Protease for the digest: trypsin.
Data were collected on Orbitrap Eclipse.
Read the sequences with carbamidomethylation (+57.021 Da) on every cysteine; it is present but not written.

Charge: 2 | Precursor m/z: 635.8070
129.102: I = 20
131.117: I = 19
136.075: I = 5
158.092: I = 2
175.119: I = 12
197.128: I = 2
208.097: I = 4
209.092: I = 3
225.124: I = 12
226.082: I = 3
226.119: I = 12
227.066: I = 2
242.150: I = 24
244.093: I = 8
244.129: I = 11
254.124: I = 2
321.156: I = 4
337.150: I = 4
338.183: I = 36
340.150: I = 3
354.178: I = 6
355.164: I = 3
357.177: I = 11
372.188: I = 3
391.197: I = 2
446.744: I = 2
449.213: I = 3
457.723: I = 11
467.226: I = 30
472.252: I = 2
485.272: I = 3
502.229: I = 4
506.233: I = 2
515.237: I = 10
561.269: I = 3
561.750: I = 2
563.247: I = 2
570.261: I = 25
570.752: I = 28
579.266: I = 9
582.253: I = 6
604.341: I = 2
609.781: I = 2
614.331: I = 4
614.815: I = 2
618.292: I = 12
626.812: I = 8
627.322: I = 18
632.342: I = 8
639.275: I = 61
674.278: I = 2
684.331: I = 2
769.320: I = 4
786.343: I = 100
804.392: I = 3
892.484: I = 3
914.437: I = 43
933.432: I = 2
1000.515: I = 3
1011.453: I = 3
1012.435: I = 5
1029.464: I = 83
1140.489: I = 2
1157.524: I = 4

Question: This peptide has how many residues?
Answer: It has 10 residues.

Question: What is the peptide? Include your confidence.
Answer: LQDKFGDEYR (prob. 99%)

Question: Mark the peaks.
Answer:
mz,ion
136.075,Y immonium
158.092,y1-NH3
175.119,y1
225.124,b2-NH3
242.150,b2
244.093,int QD
244.129,int DK
321.156,y2-NH3
338.183,y2
340.150,b3-NH3
357.177,b3
372.188,int QDK
391.197,int DKF
449.213,y3-H2O
457.723,y7(2+)
467.226,y3
485.272,b4
506.233,y8-H2O(2+)
515.237,y8(2+)
570.261,y9-H2O(2+)
570.752,y9-NH3(2+)
579.266,y9(2+)
582.253,y4
614.331,b5-H2O
632.342,b5
639.275,y5
769.320,y6-NH3
786.343,y6
804.392,b7
914.437,y7
933.432,b8
1011.453,y8-H2O
1012.435,y8-NH3
1029.464,y8
1140.489,y9-NH3
1157.524,y9

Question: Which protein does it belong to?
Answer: Zinc metalloprotease egy2 (KIW84_021136, A0A9D4YCN1, Pisum sativum), residues 192 to 201.

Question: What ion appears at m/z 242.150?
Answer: What appears at m/z 242.150 is b2, namely the first 2 residues (LQ), charge 1+.